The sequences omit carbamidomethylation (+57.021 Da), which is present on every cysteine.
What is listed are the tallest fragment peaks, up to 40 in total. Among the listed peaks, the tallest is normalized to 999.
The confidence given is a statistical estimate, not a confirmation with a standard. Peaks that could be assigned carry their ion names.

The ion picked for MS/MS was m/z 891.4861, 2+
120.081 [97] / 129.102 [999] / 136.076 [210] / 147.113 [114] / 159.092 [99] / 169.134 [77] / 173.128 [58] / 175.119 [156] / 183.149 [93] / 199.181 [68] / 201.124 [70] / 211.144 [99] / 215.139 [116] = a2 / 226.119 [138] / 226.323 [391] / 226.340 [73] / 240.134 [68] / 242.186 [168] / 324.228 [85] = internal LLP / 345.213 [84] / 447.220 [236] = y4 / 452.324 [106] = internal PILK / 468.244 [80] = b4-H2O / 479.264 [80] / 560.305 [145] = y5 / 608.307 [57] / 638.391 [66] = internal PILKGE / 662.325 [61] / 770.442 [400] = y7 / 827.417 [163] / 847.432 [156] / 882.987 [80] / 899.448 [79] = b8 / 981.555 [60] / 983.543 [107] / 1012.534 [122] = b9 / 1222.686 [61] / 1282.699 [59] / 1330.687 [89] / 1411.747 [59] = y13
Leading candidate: ELKDNGELLPILKGEN, probability 0.90
Formula: C78H132N20O27; Error: +0.3 ppm; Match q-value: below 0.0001; Source protein: Glutaredoxin-3 (Glrx3, Q9JLZ1); Position in protein: 322-337; Species: Rattus norvegicus; Residues whose order the peaks leave open: E1-K3, D4-L8, P10-I11, K13-N16

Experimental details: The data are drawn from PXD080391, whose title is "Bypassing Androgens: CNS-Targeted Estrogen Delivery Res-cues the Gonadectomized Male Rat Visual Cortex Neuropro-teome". Sample organism: Rattus norvegicus. Visual cortex homogenized in 8 M urea, reduced, alkylated, trypsin digested, C18 cleanup; nanoLC on PepMap Neo C18 with Orbitrap Exploris 480, positive mode, DDA (90 min gradient) and DIA (60 min, variable 8 m/z windows). Sample conditions: strain: Brown Norway; material: visual cortex; treatment: orchiectomy. Peptides were generated by digestion with trypsin. Mass spectrometer used: Orbitrap Exploris 480.